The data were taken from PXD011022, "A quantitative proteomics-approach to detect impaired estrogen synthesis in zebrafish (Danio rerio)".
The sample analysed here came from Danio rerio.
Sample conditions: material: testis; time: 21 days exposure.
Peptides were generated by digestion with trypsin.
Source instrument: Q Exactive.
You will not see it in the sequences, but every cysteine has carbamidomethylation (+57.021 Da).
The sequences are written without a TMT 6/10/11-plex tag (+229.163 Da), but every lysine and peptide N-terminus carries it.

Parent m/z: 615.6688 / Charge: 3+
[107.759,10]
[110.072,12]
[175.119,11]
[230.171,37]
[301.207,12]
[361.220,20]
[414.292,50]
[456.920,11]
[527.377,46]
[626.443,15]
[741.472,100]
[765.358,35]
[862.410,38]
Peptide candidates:
  AILVDLEPGTMDSVR: 75%
  ALLVDLEPGTMDSVR: 20%
The sequence fits with Ile and with Leu.
What each peak is, assuming the first: 175.119 y1; 230.171 whole tag; 301.207 b1; 361.220 y3; 414.292 b2; 527.377 b3; 626.443 b4; 741.472 b5; 765.358 y7; 862.410 y8